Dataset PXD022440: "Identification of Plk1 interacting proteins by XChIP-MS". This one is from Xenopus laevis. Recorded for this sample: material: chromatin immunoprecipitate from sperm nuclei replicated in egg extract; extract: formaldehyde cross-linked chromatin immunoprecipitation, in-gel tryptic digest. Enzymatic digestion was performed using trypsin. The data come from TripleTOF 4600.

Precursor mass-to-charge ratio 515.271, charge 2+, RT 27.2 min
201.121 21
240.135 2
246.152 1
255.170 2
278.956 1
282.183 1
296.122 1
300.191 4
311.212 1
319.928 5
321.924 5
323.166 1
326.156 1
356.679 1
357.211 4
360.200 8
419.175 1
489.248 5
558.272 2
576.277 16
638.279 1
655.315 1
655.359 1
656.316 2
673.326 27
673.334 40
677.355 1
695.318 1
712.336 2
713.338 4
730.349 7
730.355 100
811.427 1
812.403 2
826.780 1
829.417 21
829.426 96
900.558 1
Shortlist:
  TVVGPSENAR, 99%
Modified residues: none; Formula: C42H72N14O16; Theoretical neutral mass: 1028.5251 Da; Share of listed intensity explained: 31%; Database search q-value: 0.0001; Neutral mass: 1028.527 Da
Peak assignments:
201.121	b(2)+
246.152	y(2)+
282.183	b(3)-H2O+
300.191	b(3)+
357.211	b(4)+
360.200	y(3)+
489.248	y(4)+
558.272	y(5)-H2O+
576.277	y(5)+
655.315	y(6)-H2O+
673.326	y(6)+
712.336	y(7)-H2O+
730.349	y(7)+
812.403	y(8)-NH3+
829.417	y(8)+